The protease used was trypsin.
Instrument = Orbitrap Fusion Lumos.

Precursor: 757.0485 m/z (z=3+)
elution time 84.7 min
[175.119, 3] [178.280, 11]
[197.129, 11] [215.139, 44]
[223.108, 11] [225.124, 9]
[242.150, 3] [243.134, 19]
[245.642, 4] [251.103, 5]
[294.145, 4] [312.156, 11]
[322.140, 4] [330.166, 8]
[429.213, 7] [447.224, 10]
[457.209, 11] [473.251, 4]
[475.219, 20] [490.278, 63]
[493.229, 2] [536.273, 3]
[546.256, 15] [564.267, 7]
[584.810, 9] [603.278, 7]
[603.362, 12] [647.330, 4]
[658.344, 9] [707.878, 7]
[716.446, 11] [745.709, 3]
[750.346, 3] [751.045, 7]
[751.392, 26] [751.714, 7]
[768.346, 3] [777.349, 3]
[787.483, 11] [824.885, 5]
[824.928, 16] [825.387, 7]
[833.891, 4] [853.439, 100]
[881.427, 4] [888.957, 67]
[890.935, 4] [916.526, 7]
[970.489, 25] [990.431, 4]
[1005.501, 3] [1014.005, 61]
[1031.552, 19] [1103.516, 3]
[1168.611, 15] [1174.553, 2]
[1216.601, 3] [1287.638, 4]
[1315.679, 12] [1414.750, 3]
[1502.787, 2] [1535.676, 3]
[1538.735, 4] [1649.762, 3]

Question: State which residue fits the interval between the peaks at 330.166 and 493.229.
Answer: Gap of 163.063 observed, consistent with residue mass 163.063 for tyrosine (Y).

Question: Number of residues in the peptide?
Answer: A total of 20 residues.

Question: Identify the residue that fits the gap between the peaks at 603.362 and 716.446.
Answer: gap=113.084; residue=leucine or isoleucine (L/I); residue mass=113.084

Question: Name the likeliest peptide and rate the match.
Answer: ELSYAGFSVFHDEALIPAFR
Confidence: 99%

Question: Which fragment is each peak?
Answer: y1 = 175.12, y4 = 490.28, y4 2+ = 245.64, y5 = 603.36, y6 = 716.45, y7 = 787.48, y8 = 916.53, y9 = 1031.55, y10 = 1168.61, y10 2+ = 584.81, y11 = 1315.68, y11 2+ = 658.34, y12 = 1414.75, y12 2+ = 707.88, y13 2+ = 751.39, y14 2+ = 824.93, y15 2+ = 853.44, y16 2+ = 888.96, y17 2+ = 970.49, y17 3+ = 647.33, y18 2+ = 1014.01, b2 = 243.13, b3 = 330.17, b4 = 493.23, b5 = 564.27, b14 2+ = 777.35, b15 2+ = 833.89, y4-NH3 = 473.25, y18-NH3 2+ = 1005.50, b2-H2O = 225.12, b3-H2O = 312.16, b4-H2O = 475.22, b5-H2O = 546.26, b6-H2O = 603.28, b7-H2O = 750.35, b14-H2O = 1535.68, b15-H2O 2+ = 824.89, b16-H2O 2+ = 881.43, a2 = 215.14, a5 = 536.27, parent-H2O 3+ = 751.05, int SY-CO = 223.11, int SY = 251.10, int SYA = 322.14, b15-H2O 2+ iso1 = 825.39